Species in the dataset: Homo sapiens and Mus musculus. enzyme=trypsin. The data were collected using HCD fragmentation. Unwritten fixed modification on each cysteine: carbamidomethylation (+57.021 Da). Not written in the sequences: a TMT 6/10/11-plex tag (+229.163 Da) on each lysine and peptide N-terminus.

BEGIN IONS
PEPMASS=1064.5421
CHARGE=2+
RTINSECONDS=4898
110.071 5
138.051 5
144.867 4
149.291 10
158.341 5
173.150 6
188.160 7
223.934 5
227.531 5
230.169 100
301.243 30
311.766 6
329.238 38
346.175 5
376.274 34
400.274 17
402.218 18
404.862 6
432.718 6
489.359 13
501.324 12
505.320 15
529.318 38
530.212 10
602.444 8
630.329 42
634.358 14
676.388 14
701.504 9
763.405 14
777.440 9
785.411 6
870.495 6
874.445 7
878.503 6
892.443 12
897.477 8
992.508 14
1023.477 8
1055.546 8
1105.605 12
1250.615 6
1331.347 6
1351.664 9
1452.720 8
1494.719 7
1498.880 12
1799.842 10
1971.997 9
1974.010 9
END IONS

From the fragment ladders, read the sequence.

Precursor m/z 1064.5421, charge 2+, neutral mass 2127.070 Da.

y ions read from the C-terminal end; the starting point is water plus a proton (19.018):
y1 376.274: +357.256 = K(+229.16)
y2 505.320: +129.046 = E
y3 634.358: +129.038 = E
y4 763.405: +129.047 = E
y5 892.443: +129.038 = E
y6 1023.477: +131.034 = M
y8 1250.615: +227.138 = possibly A + R, or L/I + N, or Q + V
y9 1351.664: +101.049 = T
y10 1452.720: +101.056 = T
MH+ - last y ion: 675.36 = a gap that this step does not resolve

b series read N-terminus first; origin at a proton (1.007):
b1 329.238: +328.231 = V with the terminal +229.16
b2 400.274: +71.036 = A
b3 529.318: +129.044 = E
b4 676.388: +147.070 = F
b5 777.440: +101.052 = T
b? 1105.605: +328.165 = a gap that this step does not resolve
b? 1494.719: +389.114 = a gap that this step does not resolve
The last b ion falls 615.35 short of MH+ minus water, which corresponds to a gap that this step does not resolve

From these steps alone: VAEFTT(227.138 Da)MEEEEK.

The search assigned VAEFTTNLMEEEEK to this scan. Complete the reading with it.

227.138: NL, 227.127 by calculation
Peptide mass: 2127.081 Da (calculated).

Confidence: 99%
Explained peaks:
ion	m/z
cleaved tag	230.17
a1+	301.24
b1+	329.24
y1+	376.27
b2+	400.27
a3+	501.32
y2+	505.32
b3+	529.32
y3+	634.36
b4+	676.39
y4+	763.41
b5+	777.44
y5-H2O+	874.45
y5+	892.44
b7+	992.51
y6+	1023.48
prec-H2O++	1055.55
b8+	1105.61
y8+	1250.62
y9+	1351.66
y10+	1452.72
b11+	1494.72
y13+	1799.84